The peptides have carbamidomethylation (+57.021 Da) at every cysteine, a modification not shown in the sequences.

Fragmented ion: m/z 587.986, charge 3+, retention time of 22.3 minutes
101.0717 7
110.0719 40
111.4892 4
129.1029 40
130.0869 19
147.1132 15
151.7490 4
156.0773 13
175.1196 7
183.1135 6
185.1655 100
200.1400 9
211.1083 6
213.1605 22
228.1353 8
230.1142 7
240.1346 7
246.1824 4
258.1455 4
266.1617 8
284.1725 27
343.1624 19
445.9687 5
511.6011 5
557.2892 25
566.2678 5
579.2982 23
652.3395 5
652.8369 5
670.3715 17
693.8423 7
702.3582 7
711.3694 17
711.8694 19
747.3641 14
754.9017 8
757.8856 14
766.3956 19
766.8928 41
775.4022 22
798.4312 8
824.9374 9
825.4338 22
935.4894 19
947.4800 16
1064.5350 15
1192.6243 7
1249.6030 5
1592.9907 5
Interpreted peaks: 185.1655 a2; 766.8928 y12-NH3^2+; 129.1029 y1-H2O; 110.0719 H immonium; 284.1725 y2; 557.2892 y4; 213.1605 b2; 775.4022 y12^2+; 766.3956 y12-H2O^2+; 711.8694 y11^2+ M+1; 935.4894 y7; 130.0869 y1-NH3; 670.3715 y5; 711.3694 y11^2+; 147.1132 y1; 1064.5350 y8; 200.1400 internal VQ-CO; 824.9374 y13^2+; 266.1617 y2-H2O; 228.1353 internal VQ; 798.4312 y6; 230.1142 internal QT; 240.1346 internal KE-H2O; 101.0717 Q immonium; 1192.6243 y9; 652.8369 y10-NH3^2+ M+1; 652.3395 y10-NH3^2+; 258.1455 internal KE
Hits:
  IVQTQKEHQICIHK, firm
Modified residues: only the fixed ones | Calculated monoisotopic mass: 1760.9356 Da | Share of listed intensity explained: 73% | Cleavages seen: 11 of 13 | Measured neutral mass: 1760.936 Da | Stretches of unproven order: T4-Q5, C11-I12

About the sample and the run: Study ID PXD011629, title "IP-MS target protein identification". The protease used was trypsin. The spectra were recorded with HCD fragmentation.